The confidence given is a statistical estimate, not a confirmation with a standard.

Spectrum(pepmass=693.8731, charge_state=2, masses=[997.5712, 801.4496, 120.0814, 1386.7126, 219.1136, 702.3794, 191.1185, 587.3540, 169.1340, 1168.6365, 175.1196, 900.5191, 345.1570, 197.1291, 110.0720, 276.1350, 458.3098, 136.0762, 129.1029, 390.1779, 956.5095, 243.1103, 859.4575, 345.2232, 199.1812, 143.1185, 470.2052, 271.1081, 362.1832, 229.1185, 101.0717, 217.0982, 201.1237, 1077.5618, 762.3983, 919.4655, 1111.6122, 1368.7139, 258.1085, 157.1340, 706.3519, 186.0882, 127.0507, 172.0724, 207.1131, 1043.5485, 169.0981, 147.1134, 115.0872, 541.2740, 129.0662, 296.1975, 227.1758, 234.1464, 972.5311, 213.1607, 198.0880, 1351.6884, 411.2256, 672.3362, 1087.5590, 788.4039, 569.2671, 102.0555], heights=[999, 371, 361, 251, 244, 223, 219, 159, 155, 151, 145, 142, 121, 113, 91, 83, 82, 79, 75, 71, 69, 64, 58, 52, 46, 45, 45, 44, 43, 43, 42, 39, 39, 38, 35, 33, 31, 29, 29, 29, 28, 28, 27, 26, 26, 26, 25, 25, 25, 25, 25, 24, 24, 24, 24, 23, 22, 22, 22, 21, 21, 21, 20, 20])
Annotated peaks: 175.1196: y1, 345.2232: y3, 458.3098: y4, 587.3540: y5, 702.3794: y6, 801.4496: y7, 900.5191: y8, 997.5712: y9, 1111.6122: y10, 1168.6365: y11, 219.1136: b2, 276.1350: b3, 390.1779: b4, 470.2052: b5-NH3, 191.1185: a2, 362.1832: a4, 101.0717: int AG-CO, 129.0662: int AG, 169.1340: int PV-CO, 172.0724: int GN, 197.1291: int PV, 243.1103: int AGN, 296.1975: int PVV, 411.2256: int PVVD, 102.0555: E immonium, 120.0814: F immonium
ID: FAGNPVVDEIGIR
Conf.: 99%
Molecular formula: C62H99N17O19
Backbone bonds with an ion: 10 of 12
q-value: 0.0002
Organism: Streptomyces rimosus
Measured neutral mass: 1385.732 Da
Residues the ladder does not order: F1-A2, G11-I12

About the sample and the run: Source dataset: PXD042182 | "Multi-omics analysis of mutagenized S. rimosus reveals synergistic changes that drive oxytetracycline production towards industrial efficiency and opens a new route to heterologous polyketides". Sampled organism(s): Streptomyces rimosus subsp. rimosus. Conditions of this sample: material: cells. The digestion used trypsin. Source instrument: Q Exactive HF. Multiply charged fragments may be listed at their singly charged m/z, since the data were charge-deconvoluted.